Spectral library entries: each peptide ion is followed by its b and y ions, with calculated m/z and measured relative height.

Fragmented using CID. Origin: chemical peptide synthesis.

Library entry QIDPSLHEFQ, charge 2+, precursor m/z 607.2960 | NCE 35
242.150; 7.8 "b2"
294.145; 7.8 "y2"
337.169; 1.3 "y5++"
357.177; 9.1 "b3"
380.685; 2.6 "y6++"
396.206; 1.3 "b7++"
423.187; 5.2 "y3"
429.211; 55.9 "y7++"
454.230; 3.9 "b4"
460.727; 3.9 "b8++"
486.725; 23.4 "y8++"
534.261; 18.2 "b9++"
541.262; 16.9 "b5"
543.267; 18.2 "y9++"
560.246; 27.3 "y4"
654.346; 6.5 "b6"
673.330; 11.7 "y5"
760.362; 100.0 "y6"
791.405; 7.8 "b7"
857.415; 41.6 "y7"
920.447; 2.6 "b8"
972.442; 33.8 "y8"
1067.516; 16.9 "b9"
1085.526; 2.6 "y9"

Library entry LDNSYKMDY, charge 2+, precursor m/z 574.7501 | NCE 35
182.081; 24.0 "y1"
229.118; 23.0 "b2"
297.108; 18.0 "y2"
343.161; 6.0 "b3"
426.700; 3.0 "b7++"
428.149; 32.0 "y3"
430.193; 31.0 "b4"
460.695; 21.0 "y7++"
484.213; 100.0 "b8++"
518.208; 3.0 "y8++"
556.244; 38.0 "y4"
593.257; 10.0 "b5"
719.307; 34.0 "y5"
721.352; 8.0 "b6"
806.339; 24.0 "y6"
852.392; 25.0 "b7"
920.382; 55.0 "y7"
967.419; 63.0 "b8"
1035.409; 10.0 "y8"

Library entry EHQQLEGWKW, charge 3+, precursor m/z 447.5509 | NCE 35
205.097; 11.0 "y1"
260.139; 1.0 "y3++"
262.117; 7.0 "b4++"
267.109; 2.0 "b2"
288.650; 15.0 "y4++"
318.659; 31.0 "b5++"
333.192; 8.0 "y2"
353.171; 11.0 "y5++"
383.180; 72.0 "b6++"
395.167; 3.0 "b3"
409.713; 7.0 "y6++"
411.691; 11.0 "b7++"
504.730; 20.0 "b8++"
519.271; 12.0 "y3"
523.226; 21.0 "b4"
537.772; 3.0 "y8++"
568.778; 14.0 "b9++"
576.293; 100.0 "y4"
606.301; 3.0 "y9++"
636.310; 13.0 "b5"
705.336; 37.0 "y5"
765.353; 3.0 "b6"